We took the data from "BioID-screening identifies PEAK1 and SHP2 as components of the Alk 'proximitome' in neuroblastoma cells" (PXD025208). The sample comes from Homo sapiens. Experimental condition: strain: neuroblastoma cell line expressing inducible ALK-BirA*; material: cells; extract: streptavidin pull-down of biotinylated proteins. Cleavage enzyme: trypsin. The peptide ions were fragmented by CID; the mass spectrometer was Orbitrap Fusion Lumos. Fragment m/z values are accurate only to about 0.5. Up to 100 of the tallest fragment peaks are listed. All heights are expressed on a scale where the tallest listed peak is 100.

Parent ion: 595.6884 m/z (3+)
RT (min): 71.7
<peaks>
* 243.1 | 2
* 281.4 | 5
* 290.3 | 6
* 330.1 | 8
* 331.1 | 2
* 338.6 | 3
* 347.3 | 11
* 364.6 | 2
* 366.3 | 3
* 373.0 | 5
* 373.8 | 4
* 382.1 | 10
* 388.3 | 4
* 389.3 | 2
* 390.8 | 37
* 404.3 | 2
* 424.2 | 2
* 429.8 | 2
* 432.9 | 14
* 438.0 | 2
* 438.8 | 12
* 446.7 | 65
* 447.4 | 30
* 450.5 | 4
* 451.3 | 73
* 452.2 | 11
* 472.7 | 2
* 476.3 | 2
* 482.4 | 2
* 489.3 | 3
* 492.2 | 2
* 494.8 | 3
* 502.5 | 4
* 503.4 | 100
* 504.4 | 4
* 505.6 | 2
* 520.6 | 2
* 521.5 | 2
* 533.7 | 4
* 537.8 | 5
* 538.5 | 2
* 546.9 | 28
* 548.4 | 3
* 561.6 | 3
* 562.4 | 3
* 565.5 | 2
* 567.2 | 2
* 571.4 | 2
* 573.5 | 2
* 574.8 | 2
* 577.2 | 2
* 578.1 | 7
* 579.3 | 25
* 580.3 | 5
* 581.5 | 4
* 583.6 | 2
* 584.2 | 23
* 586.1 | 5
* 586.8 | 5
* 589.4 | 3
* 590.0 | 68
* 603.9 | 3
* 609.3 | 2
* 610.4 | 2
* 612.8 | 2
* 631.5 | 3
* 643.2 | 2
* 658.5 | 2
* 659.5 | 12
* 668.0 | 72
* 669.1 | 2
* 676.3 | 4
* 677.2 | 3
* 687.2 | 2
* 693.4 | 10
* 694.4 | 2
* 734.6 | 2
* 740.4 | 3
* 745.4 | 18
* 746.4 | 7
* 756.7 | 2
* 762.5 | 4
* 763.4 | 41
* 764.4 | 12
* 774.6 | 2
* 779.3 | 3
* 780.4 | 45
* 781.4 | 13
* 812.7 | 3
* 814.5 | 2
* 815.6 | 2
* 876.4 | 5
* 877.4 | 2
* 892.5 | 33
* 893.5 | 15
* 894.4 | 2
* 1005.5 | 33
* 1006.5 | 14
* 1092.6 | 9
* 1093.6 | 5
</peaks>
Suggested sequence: (tmtpro)-VLNNFISNQK(tmtpro), 0.99
PTMs: a TMTpro tag on the N-terminus and a TMTpro tag on K10 | Elemental formula: C68[13C]14H135N17[15N]4O22 | Calculated mass: 1784.0442 Da | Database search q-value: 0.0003 | Protein's organism: Homo sapiens | Measured neutral mass: 1784.043 Da | Residues whose order the peaks leave open: L2-N3
Ions assigned:
mz,ion
347.3,y3++
390.8,y4++
404.3,b1+
446.7,b5++
447.4,y5++
451.3,y1+
452.2,y1+ M+1
489.3,a2+
503.4,b6++
546.9,b7++
562.4,y2-NH3+
579.3,y2+
580.3,y2+ M+1
590.0,precursor-H2O+++
631.5,b3+
668.0,b9++
676.3,y3-NH3+
693.4,y3+
694.4,y3+ M+1
745.4,b4+
746.4,b4+ M+1
763.4,y4-NH3+
764.4,y4-NH3+ M+1
780.4,y4+
781.4,y4+ M+1
892.5,b5+
1005.5,b6+
1006.5,b6+ M+1
1092.6,b7+
1093.6,b7+ M+1